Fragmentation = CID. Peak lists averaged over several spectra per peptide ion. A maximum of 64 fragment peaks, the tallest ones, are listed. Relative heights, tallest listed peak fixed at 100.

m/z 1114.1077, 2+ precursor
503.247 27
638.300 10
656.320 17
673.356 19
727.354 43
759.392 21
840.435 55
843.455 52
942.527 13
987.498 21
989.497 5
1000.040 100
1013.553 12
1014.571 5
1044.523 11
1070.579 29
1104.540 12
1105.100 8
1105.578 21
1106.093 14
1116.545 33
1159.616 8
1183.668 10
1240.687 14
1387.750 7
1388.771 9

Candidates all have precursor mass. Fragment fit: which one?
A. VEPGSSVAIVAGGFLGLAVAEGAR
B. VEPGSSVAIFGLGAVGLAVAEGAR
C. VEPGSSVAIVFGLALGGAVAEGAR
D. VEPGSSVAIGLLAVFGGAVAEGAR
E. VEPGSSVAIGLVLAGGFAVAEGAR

VEPGSSVAIFGLGAVGLAVAEGAR, option B.

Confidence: high, 99%
Interpreted peaks: 503.25 [y5] | 638.30 [b7-18] | 656.32 [b7] | 673.36 [y7] | 727.35 [b8] | 840.44 [b9] | 843.46 [y9] | 942.53 [y10] | 987.50 [b10] | 1000.04 [y22(2+)] | 1013.55 [y11] | 1014.57 [y11 iso1] | 1044.52 [b11] | 1070.58 [y12] | 1105.10 [prec-18(2+)] | 1105.58 [prec-17(2+)] | 1106.09 [prec-17(2+) iso1] | 1183.67 [y13] | 1240.69 [y14] | 1387.75 [y15] | 1388.77 [y15 iso1]